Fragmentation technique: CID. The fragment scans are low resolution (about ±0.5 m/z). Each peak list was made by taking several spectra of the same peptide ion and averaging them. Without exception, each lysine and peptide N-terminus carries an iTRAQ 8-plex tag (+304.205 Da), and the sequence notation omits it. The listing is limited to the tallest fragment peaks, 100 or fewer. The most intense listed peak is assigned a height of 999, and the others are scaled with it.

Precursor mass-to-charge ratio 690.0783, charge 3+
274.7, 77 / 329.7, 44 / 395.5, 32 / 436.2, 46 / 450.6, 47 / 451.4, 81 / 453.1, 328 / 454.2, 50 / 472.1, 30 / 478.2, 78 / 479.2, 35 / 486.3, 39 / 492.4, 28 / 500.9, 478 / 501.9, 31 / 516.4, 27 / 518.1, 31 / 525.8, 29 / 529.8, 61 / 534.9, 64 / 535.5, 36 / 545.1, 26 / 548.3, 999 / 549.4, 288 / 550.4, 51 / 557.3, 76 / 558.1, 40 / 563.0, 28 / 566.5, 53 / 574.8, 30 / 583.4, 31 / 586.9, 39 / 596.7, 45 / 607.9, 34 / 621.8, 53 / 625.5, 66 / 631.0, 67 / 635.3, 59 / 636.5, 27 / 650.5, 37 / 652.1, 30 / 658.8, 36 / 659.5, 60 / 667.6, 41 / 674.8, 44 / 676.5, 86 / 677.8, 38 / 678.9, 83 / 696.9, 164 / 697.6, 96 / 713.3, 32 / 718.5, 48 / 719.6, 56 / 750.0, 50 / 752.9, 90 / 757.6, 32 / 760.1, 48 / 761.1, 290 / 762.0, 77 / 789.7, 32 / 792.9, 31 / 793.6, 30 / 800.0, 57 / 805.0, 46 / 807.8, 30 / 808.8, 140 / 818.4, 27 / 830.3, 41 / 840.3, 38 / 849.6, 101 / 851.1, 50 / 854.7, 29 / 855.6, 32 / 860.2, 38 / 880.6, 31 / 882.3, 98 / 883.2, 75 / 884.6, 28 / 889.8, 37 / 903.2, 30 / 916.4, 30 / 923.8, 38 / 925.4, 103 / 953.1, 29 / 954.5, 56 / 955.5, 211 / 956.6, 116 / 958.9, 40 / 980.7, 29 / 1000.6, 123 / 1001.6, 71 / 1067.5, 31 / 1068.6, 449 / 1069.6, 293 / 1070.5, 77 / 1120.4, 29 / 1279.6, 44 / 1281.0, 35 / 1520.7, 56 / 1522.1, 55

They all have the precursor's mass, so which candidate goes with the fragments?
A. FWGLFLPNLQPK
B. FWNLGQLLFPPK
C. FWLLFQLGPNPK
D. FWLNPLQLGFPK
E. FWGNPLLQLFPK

The answer is A, FWGLFLPNLQPK.

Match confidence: 99%
Peak identities:
- y1, 451.4
- y6(2+), 500.9
- y2, 548.3
- y2 isotope, 549.4
- y8(2+), 631.0
- y3, 676.5
- y9-NH3(2+) or y9-H2O(2+), 678.9
- b9(2+), 696.9
- b10(2+), 761.1
- b5, 955.5
- b5 isotope, 956.6
- y6, 1000.6
- y6 isotope, 1001.6
- b6, 1068.6
- b6 isotope, 1069.6
- b8, 1279.6
- b10, 1520.7